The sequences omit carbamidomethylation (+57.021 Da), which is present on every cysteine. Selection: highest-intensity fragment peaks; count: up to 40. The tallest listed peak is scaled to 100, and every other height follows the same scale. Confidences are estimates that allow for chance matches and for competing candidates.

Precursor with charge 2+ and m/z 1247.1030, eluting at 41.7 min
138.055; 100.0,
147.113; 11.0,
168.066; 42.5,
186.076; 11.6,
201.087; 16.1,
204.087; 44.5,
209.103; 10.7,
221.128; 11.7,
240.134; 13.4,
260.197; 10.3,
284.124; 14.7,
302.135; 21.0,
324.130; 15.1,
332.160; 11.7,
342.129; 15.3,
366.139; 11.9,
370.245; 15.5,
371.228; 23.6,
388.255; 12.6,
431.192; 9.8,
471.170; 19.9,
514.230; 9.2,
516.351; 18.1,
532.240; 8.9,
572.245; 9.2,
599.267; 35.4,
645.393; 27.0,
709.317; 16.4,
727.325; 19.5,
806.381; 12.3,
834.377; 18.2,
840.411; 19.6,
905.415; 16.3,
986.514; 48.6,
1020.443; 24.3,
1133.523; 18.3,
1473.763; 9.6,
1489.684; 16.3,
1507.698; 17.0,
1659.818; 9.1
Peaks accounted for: y(1) (147.113); y(2) (260.197); y(3) (388.255); y(4) (516.351); y(5) (645.393); y(8) (986.514); y(12) (1473.763); y(14) (1659.818); b(2) (201.087); b(3) (302.135); b(7) (834.377); b(8) (905.415); b(9) (1020.443); b(10) (1133.523); b(13) (1507.698); y(3)-H2O (370.245); y(3)-NH3 (371.228); b(3)-H2O (284.124); b(4)-H2O (431.192); b(5)-H2O (532.240); b(13)-H2O (1489.684); a(7) (806.381); int HA (209.103); int HAD (324.130); int PED (342.129); int PEDE (471.170); int PEDEK (599.267); int PEDEKQ (727.325)
Likeliest peptide: AETFTFHADICTLPEDEKQIK [high]
Modified residues: only the fixed ones | Chemical formula: C110H169N27O37S | Calculated monoisotopic mass: 2492.1893 Da | Mass error: +0.8 ppm | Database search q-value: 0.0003 | From protein: Albumin (ALB, P35747) | Organism: Equus caballus | Precursor neutral mass: 2492.191 Da | Order not shown by the fragments: A1-E2, F4-H7, C11-L13, P14-D16

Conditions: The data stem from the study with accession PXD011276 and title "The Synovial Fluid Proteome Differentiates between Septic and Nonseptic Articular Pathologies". Source species: Equus caballus. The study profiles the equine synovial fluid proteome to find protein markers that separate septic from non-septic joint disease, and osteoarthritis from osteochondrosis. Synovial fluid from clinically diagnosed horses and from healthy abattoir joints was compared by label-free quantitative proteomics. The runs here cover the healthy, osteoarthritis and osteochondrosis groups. Sample details: material: synovial fluid; health: healthy; collection: post mortem, abattoir; extract: ProteoMiner low-abundance protein enrichment, on-bead tryptic digest. Cleaved with trypsin. MS used: Q Exactive.